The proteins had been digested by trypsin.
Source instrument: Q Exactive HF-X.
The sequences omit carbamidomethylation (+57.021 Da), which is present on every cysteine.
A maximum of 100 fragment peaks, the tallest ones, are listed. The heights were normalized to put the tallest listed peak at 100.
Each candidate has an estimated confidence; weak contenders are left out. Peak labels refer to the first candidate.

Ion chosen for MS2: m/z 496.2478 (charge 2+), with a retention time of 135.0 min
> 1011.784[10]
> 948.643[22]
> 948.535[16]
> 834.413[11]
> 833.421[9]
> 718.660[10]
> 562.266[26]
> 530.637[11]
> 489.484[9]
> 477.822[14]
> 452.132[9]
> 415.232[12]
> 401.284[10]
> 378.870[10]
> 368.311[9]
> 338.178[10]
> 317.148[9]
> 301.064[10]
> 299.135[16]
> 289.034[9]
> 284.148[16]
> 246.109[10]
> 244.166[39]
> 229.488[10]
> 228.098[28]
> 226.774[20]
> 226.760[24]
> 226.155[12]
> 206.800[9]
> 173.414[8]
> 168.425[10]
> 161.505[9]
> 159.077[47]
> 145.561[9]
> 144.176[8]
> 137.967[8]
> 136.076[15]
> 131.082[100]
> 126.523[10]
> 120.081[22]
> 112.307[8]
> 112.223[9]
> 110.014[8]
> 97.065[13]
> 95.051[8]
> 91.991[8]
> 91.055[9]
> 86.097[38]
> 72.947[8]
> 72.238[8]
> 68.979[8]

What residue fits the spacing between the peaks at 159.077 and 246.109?
Spacing 87.032 -> serine (S), residue mass 87.032.

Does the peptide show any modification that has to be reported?
Yes, specifically oxidation on M6.

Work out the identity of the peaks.
131.082 [a2+], 159.077 [b2+], 244.166 [y2+], 86.097 [immonium L/I], 228.098 [b3-H2O+], 562.266 [y5+], 299.135 [b4-H2O+], 415.232 [y4+], 226.155 [y2-H2O+], 338.178 [y6++], 246.109 [b3+], 833.421 [y8+], 317.148 [b4+]

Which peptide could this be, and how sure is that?
SASAIM[+15.9949]GNPK (confidence 0.99)

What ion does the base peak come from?
m/z 131.082 corresponds to a2+, i.e. the first 2 residues (SA), charge 1+, minus CO.

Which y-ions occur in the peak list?
y2, y4, y5, y6 and y8.